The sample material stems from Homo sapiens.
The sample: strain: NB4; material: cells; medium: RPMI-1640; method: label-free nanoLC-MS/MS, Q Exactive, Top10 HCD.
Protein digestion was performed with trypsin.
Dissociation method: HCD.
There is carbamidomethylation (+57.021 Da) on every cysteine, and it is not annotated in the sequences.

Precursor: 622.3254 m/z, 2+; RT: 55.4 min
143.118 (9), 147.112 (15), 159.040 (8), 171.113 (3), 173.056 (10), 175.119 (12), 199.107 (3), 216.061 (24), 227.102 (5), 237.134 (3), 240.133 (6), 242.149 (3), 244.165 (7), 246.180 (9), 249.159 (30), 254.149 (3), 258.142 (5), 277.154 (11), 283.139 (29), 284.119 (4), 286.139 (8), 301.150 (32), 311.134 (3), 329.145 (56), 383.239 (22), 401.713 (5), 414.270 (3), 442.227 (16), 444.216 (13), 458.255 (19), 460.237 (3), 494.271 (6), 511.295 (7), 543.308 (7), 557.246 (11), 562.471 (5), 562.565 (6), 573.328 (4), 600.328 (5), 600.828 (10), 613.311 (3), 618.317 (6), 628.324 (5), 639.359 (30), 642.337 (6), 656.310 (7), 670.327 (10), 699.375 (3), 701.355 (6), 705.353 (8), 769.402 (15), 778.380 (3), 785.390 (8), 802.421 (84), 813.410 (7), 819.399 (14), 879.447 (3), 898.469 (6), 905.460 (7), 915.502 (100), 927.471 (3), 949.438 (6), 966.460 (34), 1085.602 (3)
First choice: (carb)-DGILYQQHVK - secure, 99%
Chemical formula: C55H86N16O17 | Precursor mass error: +0.5 ppm | Share of listed intensity explained: 65% | Backbone bonds with an ion: 9 of 9 | Protein: Docking protein 3 (DOK3, Q7L591) | Observed mass: 1242.636 Da | Order not fixed by the main ion series: none
Marked peaks: 147.112: y1; 246.180: y2; 383.239: y3; 511.295: y4; 639.359: y5; 802.421: y6; 401.713: y6 2+; 915.502: y7; 458.255: y7 2+; 1085.602: y9; 543.308: y9 2+; 159.040: b1; 216.061: b2; 329.145: b3; 442.227: b4; 494.271: y4-NH3; 785.390: y6-NH3; 898.469: y7-NH3; 311.134: b3-H2O; 301.150: a3; 143.118: int GI-CO; 171.113: int GI; 237.134: int HV; 249.159: int LY-CO; 277.154: int LY; 557.246: int YQQH